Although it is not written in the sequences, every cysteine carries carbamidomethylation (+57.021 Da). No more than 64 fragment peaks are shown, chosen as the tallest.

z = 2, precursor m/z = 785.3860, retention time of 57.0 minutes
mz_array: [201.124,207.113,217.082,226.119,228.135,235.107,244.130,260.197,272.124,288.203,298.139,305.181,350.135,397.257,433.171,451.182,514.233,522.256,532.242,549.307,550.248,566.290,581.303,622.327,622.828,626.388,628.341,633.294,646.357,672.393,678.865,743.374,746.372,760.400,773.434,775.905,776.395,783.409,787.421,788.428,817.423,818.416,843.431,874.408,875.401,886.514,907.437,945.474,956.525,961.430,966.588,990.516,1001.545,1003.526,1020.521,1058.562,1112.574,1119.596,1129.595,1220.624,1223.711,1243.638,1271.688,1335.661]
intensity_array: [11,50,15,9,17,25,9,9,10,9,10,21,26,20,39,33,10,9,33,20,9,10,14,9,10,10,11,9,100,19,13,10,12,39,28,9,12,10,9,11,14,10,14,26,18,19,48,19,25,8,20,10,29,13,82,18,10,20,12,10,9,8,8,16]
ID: SFDTVIM(ox)NPPFGTK (very strong)
Formula: C71H108N16O22S; Theoretical neutral mass: 1568.7545 Da; Precursor error: +1.9 ppm; Bonds covered: 9 of 13; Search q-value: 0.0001; Source protein: rRNA N(6)-adenosine-methyltransferase METTL5 (METTL5, Q9NRN9); Organism: Homo sapiens; Precursor neutral mass: 1568.757 Da
Assignments: 305.18 y3, 549.31 y5, 646.36 y6, 760.40 y7, 907.44 y8, 1020.52 y9, 1119.60 y10, 1220.62 y11, 1335.66 y12, 235.11 b2, 350.14 b3, 451.18 b4, 550.25 b5, 628.34 y6-H2O, 743.37 y7-NH3, 843.43 y8-CH4SO, 956.53 y9-CH4SO, 433.17 b4-H2O, 532.24 b5-H2O, 746.37 b7-CH4SO, 207.11 a2, 522.26 a5, 201.12 internal TV, 217.08 internal DT

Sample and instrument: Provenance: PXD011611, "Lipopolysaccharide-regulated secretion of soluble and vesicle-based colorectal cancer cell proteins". The sample comes from Homo sapiens. The sample: health: colorectal cancer. The enzyme used for digestion was trypsin. MS/MS on Q Exactive, fragmentation by HCD.